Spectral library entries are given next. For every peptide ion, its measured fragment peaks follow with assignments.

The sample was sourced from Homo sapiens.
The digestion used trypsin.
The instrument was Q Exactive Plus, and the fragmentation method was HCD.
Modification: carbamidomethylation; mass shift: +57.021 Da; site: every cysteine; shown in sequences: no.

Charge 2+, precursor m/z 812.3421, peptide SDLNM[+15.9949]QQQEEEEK
* (102.056,17) "Imm-E"
* (110.094,14)
* (112.087,20)
* (129.102,62) "y(1)-H2O"
* (130.086,28) "y(1)-NH3"
* (147.113,41) "y(1)"
* (152.649,16)
* (157.061,22)
* (203.065,28) "b(2)"
* (228.133,23) "int LN"
* (245.078,15)
* (258.143,26) "y(2)-H2O"
* (276.156,38) "y(2)"
* (295.948,14)
* (315.952,16)
* (387.188,31) "y(3)-H2O"
* (405.197,21) "y(3)"
* (430.191,21) "b(4)"
* (516.230,26) "y(4)-H2O"
* (534.241,23) "y(4)"
* (587.914,20)
* (645.262,20)
* (663.283,23) "y(5)"
* (715.372,100)
* (774.305,27)
* (791.340,33) "y(6)"
* (821.223,19)
* (919.401,34) "y(7)"
* (1030.425,34) "y(8)-NH3"
* (1195.480,20)
Match probability: 0.99

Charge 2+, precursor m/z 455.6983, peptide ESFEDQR
* (101.072,3) "Imm-Q"
* (102.055,18) "a(1)"
* (103.054,2)
* (110.072,5)
* (112.087,3) "Imm-R-NH3"
* (115.087,1)
* (116.071,2)
* (120.081,100) "Imm-F"
* (126.055,11)
* (129.102,15)
* (130.050,2)
* (130.087,8)
* (130.989,1)
* (136.076,11)
* (143.118,2)
* (144.066,2)
* (147.113,12)
* (157.134,6)
* (158.093,3) "y(1)-NH3"
* (165.015,6)
* (171.076,12)
* (172.078,1)
* (175.119,22) "y(1)"
* (177.122,1)
* (181.061,5)
* (183.113,17)
* (185.129,4)
* (186.090,1)
* (187.144,7)
* (189.087,7) "a(2)"
* (189.101,1)
* (199.071,10) "b(2)-H2O"
* (201.123,17)
* (207.113,9) "int SF-CO"
* (215.139,1)
* (217.082,3) "b(2)"
* (223.156,1)
* (227.067,3) "int ED-H2O"
* (227.101,1)
* (229.118,6)
* (232.140,3)
* (235.108,2) "int SF"
* (241.083,1)
* (244.093,1) "int DQ"
* (244.130,2)
* (245.077,7) "int ED"
* (246.181,3)
* (248.150,2)
* (249.123,6) "int FE-CO"
* (251.149,1)
* (252.110,1)
* (260.196,1)
* (262.141,1)
* (265.118,1) "y(4)-H2O++"
* (267.157,2)
* (277.118,8) "int FE"
* (285.167,3) "y(2)-H2O"
* (286.150,13) "y(2)-NH3"
* (300.134,5)
* (303.178,78) "y(2)"
* (308.037,3)
* (310.176,13)
* (328.127,2)
* (330.145,2)
* (331.210,1)
* (334.294,1)
* (338.099,1)
* (346.139,2) "b(3)-H2O"
* (347.660,2) "y(5)++"
* (356.108,4)
* (357.216,2)
* (374.120,4)
* (375.225,2)
* (399.198,1)
* (401.179,3) "y(3)-NH3"
* (418.204,24) "y(3)"
* (421.208,4)
* (437.076,5)
* (464.098,1)
* (490.253,2)
* (496.215,2)
* (512.209,1)
* (513.240,2)
* (529.237,14) "y(4)-H2O"
* (530.231,5)
* (547.247,29) "y(4)"
* (554.245,3)
* (612.310,3)
* (665.274,3)
* (676.310,1) "y(5)-H2O"
* (682.250,4)
* (683.283,9)
* (694.314,15) "y(5)"
* (725.392,4)
* (781.351,6) "y(6)"
* (794.314,4)
* (795.340,2)
* (796.432,3)
* (812.332,8)
* (940.610,1)
Match probability: 0.99

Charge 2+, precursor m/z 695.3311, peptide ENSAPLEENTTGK
* (101.071,9)
* (102.055,15) "a(1)"
* (110.072,7)
* (120.081,5)
* (129.066,5)
* (129.102,58) "y(1)-H2O"
* (130.086,14) "y(1)-NH3"
* (133.043,33)
* (136.076,27)
* (143.081,5)
* (143.118,15)
* (147.113,36) "y(1)"
* (157.097,8)
* (158.092,5)
* (159.077,6)
* (171.113,29)
* (175.119,27)
* (178.087,7)
* (183.149,12)
* (185.056,7)
* (185.091,10)
* (186.087,6)
* (195.077,7)
* (198.088,5)
* (199.071,8)
* (199.108,7)
* (201.123,5)
* (204.134,5) "y(2)"
* (211.145,6)
* (212.103,5)
* (216.098,8) "a(2)"
* (223.107,100)
* (226.082,23) "b(2)-H2O"
* (226.118,5)
* (226.155,5)
* (227.066,5) "b(2)-NH3"
* (227.103,6)
* (240.134,11)
* (244.093,15) "b(2)"
* (244.164,12)
* (251.102,13)
* (260.197,23)
* (276.065,9)
* (285.119,9)
* (285.156,14)
* (295.103,35)
* (305.182,6) "y(3)"
* (313.114,44) "b(3)-H2O"
* (321.156,5)
* (331.125,9) "b(3)"
* (338.146,9)
* (339.130,8)
* (340.187,6) "int PLE"
* (347.229,6)
* (358.171,6)
* (366.141,9)
* (384.150,11) "b(4)-H2O"
* (391.092,9)
* (400.194,5)
* (406.230,7) "y(4)"
* (408.186,7)
* (432.246,10)
* (462.235,7)
* (469.230,7) "int PLEE"
* (494.750,22) "y(9)++"
* (520.274,8) "y(5)"
* (532.308,18)
* (533.297,10)
* (552.762,30)
* (565.264,5)
* (583.275,7) "int PLEEN"
* (620.323,20)
* (643.339,8)
* (647.335,8)
* (649.321,12)
* (650.335,6)
* (655.313,7)
* (666.309,7)
* (677.328,8)
* (678.338,16)
* (718.374,16)
* (731.356,8)
* (748.384,9)
* (761.354,5)
* (778.357,22) "y(7)"
* (833.403,13)
* (863.408,14)
* (891.439,10) "y(8)"
* (913.406,6)
* (920.435,17)
* (971.469,8) "y(9)-NH3"
* (978.439,16)
* (988.494,83) "y(9)"
* (1007.461,15)
* (1059.531,7) "y(10)"
* (1086.488,5)
* (1104.514,38)
* (1121.440,5)
* (1138.472,19)
* (1146.546,11)
Match probability: 0.99

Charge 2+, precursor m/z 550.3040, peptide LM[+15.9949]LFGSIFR
* (101.071,2)
* (102.055,3)
* (104.053,3) "Imm-M"
* (110.071,11)
* (115.087,3)
* (119.049,2)
* (120.072,2)
* (120.081,26) "Imm-F"
* (129.102,19)
* (130.066,2)
* (130.087,5)
* (136.076,16)
* (141.102,2)
* (143.081,2)
* (143.118,3)
* (147.113,7)
* (155.082,2)
* (157.108,1) "y(1)-H2O"
* (157.133,6)
* (158.092,4) "y(1)-NH3"
* (159.092,3)
* (169.097,2)
* (169.133,11)
* (171.112,1)
* (173.128,3) "int SI-CO"
* (175.119,19) "y(1)"
* (177.102,2)
* (180.102,100)
* (183.150,4)
* (185.129,4)
* (185.165,3)
* (190.098,1)
* (197.128,16) "b(2)-CH4SO"
* (199.180,4)
* (201.124,2) "int SI"
* (211.144,3)
* (215.139,2)
* (217.136,1)
* (219.174,2)
* (227.102,2)
* (227.175,2)
* (233.132,11) "a(2)"
* (233.165,5) "int LF-CO"
* (240.134,3)
* (242.185,2)
* (243.134,2)
* (244.100,14)
* (244.164,4)
* (248.161,2)
* (249.160,3)
* (253.094,1)
* (260.197,2)
* (261.126,35) "b(2)"
* (261.157,2) "int LF"
* (282.218,3)
* (305.161,6) "y(2)-NH3"
* (310.212,3) "b(3)-CH4SO"
* (322.188,3) "y(2)"
* (324.229,2)
* (340.188,2)
* (374.210,6) "b(3)"
* (377.219,2)
* (387.202,4)
* (405.215,4) "int LFGS"
* (408.194,3) "int M[+15.9949]LF"
* (416.249,5)
* (425.233,2)
* (435.271,2) "y(3)"
* (443.231,1)
* (458.252,2)
* (459.251,3)
* (461.762,3)
* (518.303,8) "p-CH4SO++"
* (522.308,3) "y(4)"
* (557.319,1)
* (558.320,2)
* (561.316,1) "y(5)-H2O"
* (562.301,1) "y(5)-NH3"
* (579.324,34) "y(5)"
* (670.399,1)
* (671.410,4)
* (672.403,3)
* (708.381,2) "y(6)-H2O"
* (709.372,2) "y(6)-NH3"
* (710.362,2)
* (726.392,50) "y(6)"
* (736.377,1)
* (800.442,3)
* (801.454,3)
* (804.446,1)
* (821.459,2) "y(7)-H2O"
* (822.454,3) "y(7)-NH3"
* (839.477,78) "y(7)"
* (849.458,5)
* (913.525,2)
* (914.535,3)
* (922.511,6) "y(8)-CH4SO"
* (950.498,2)
* (986.504,2) "y(8)"
* (987.532,1)
Match probability: 0.99